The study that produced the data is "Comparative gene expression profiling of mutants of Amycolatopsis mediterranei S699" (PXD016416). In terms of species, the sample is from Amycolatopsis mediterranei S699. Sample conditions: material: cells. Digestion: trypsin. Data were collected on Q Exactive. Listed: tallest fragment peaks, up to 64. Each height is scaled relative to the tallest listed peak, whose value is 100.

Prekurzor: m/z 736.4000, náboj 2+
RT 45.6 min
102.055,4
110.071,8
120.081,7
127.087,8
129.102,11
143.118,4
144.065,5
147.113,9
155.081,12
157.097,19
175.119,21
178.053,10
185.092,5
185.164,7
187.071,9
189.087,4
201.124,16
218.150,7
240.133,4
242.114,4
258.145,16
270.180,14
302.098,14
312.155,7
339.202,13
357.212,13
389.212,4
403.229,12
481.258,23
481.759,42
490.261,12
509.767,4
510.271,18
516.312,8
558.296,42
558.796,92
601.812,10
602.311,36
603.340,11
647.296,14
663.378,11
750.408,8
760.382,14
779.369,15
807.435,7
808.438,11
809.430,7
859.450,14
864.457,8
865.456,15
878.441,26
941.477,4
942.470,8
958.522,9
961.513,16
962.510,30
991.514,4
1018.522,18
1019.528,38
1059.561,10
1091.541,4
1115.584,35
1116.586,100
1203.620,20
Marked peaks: 120.081: immonium F; 129.102: a2; 157.097: b2; 175.119: y1; 240.133: int GIS-H2O; 242.114: int SPG; 258.145: int GIS; 270.180: b3; 339.202: b4-H2O; 357.212: b4; 389.212: y3; 481.258: y9++; 490.261: y4; 509.767: y10++; 558.296: y11++; 601.812: y12++; 603.340: y5; 750.408: y6; 807.435: y7; 864.457: y8; 961.513: y9; 1018.522: y10; 1115.584: y11
Likeliest peptide: VGISPGPGGFITVDR
Estimated confidence: confident
Monoisotopic mass: 1470.7831 Da
Mass error: +1.6 ppm
Intensity explained: 32%
Protein match: Flavoprotein disulfide reductase (RAM_04690, A0A9R0NRT4)
Order not fixed by the main ion series: V1-G2, V13-D14